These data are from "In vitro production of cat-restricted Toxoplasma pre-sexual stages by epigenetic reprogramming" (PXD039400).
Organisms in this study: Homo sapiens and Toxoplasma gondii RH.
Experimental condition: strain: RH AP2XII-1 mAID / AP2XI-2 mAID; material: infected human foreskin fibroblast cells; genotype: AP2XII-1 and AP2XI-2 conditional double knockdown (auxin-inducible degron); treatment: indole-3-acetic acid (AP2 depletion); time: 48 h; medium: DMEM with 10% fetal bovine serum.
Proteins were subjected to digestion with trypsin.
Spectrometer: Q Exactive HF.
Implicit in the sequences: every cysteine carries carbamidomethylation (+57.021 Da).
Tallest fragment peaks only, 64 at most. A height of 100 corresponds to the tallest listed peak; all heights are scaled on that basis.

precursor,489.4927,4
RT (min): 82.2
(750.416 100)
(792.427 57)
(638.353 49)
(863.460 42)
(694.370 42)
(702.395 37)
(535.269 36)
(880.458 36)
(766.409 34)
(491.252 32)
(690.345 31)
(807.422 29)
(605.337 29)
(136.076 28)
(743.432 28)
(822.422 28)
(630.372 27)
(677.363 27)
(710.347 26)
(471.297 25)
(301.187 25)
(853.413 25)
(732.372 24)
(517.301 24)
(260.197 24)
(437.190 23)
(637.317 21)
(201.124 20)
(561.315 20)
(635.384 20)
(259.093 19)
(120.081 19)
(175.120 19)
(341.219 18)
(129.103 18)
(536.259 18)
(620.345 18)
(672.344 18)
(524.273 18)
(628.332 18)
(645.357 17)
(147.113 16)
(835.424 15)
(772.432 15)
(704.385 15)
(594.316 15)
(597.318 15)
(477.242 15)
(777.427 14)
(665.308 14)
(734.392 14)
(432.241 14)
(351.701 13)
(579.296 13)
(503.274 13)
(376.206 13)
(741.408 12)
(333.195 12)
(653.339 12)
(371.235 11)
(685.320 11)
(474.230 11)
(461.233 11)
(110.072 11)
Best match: NAHNVEQAFHIM[Oxidation]ASEIK
Match confidence: 0.90
Modifications: oxidation on M12
Molecular formula: C84H131N25O27S
Theoretical neutral mass: 1953.9367 Da
Error: +2.6 ppm
Measured neutral mass: 1953.942 Da
Residues whose order the peaks leave open: N1-N4, Q7-H10, I11-E15
Fragment matches: {"Imm-H": 110.072, "Imm-F": 120.081, "y1-H2O": 129.103, "y1": 147.113, "y2": 260.197, "b4": 437.190, "b5": 536.259, "y11-NH3 2+": 637.317, "b6": 665.308, "y12 2+": 710.347, "y7-CH4SO": 743.432, "y7": 807.422}